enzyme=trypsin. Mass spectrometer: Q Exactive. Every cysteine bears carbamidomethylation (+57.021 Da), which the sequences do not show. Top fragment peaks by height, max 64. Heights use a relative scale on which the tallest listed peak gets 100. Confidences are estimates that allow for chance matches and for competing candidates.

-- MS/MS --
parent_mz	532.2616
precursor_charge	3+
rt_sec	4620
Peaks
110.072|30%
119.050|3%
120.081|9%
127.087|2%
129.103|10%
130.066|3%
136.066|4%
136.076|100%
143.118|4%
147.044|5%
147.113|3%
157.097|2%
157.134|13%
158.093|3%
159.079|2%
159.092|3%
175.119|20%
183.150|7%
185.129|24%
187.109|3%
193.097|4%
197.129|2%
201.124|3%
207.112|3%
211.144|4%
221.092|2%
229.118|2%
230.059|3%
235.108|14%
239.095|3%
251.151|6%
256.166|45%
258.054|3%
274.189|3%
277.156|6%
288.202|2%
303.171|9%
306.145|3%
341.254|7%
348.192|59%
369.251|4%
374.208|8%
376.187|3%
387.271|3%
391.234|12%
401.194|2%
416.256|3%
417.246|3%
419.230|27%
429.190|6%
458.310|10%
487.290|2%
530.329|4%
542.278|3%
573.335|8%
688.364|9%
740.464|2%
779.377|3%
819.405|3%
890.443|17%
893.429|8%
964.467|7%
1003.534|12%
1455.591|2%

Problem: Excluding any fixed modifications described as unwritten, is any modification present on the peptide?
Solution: No, none.

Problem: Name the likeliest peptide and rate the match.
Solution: YGSFHLAMDDALVR (0.99)

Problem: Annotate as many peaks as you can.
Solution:
175.119,y1
274.189,y2
387.271,y3
458.310,y4
573.335,y5
688.364,y6
819.405,y7
890.443,y8
1003.534,y9
221.092,b2
158.093,y1-NH3
193.097,a2
429.190,internal GSFH
110.072,imm H
120.081,imm F
136.076,imm Y

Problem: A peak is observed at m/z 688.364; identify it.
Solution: You are looking at y6 at m/z 688.364, which corresponds to the last 6 residues (DDALVR), charge 1+.

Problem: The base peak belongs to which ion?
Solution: Ion: imm Y. m/z: 136.076. Corresponds to the immonium ion of tyrosine.

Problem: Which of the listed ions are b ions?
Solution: b2.

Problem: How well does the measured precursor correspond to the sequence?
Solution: The deviation from the calculated m/z of 532.2609 is +1.3 ppm.